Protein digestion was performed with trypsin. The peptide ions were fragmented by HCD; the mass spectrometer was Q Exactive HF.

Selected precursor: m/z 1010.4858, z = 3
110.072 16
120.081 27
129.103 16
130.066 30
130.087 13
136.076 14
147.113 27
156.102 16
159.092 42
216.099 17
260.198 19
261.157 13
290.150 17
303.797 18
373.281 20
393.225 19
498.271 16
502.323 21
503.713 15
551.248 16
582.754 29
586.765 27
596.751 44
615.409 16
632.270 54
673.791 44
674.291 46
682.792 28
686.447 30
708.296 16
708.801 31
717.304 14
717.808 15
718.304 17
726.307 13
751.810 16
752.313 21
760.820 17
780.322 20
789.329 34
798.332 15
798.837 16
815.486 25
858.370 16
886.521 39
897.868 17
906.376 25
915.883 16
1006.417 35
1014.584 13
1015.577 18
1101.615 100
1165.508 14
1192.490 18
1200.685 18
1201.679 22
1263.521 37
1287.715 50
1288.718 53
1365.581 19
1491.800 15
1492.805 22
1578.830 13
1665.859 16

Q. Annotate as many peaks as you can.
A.
- y1, 147.113
- y2, 260.198
- y3, 373.281
- y4, 502.323
- y5, 615.409
- y6, 686.447
- y7, 815.486
- y8, 886.521
- y9, 1014.584
- y10, 1101.615
- y11, 1200.685
- y12, 1287.715
- y14, 1491.800
- y15, 1578.830
- y16, 1665.859
- b4, 393.225
- b10, 1006.417
- b10²⁺, 503.713
- b11, 1192.490
- b11²⁺, 596.751
- b12, 1263.521
- b12²⁺, 632.270
- b13²⁺, 682.792
- b14²⁺, 726.307
- b16²⁺, 798.332
- y1-H2O, 129.103
- y1-NH3, 130.087
- b13-H2O²⁺, 673.791
- b14-H2O²⁺, 717.304
- b15-H2O²⁺, 760.820
- b16-H2O²⁺, 789.329
- b18-H2O²⁺, 906.376
- internal SQ, 216.099
- imm(H), 110.072
- imm(F), 120.081
- imm(W), 159.092
- b13-H2O²⁺ 13C, 674.291
- b14-H2O²⁺ 13C, 717.808
- b14-H2O²⁺ 13C2, 718.304
- b16²⁺ 13C, 798.837
- y11 13C, 1201.679
- y12 13C, 1288.718
- y14 13C, 1492.805

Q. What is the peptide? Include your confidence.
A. AAIHGHDGSC(cam)WATSSGFSVSQAEALELIK
Estimated confidence: 99%

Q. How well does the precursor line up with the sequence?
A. The theoretical m/z is 1010.4856, which gives an error of +0.2 ppm.

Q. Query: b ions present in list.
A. b4, b10, b11, b12, b13, b14 and b16.

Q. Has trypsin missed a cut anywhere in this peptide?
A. Missed cleavages: none.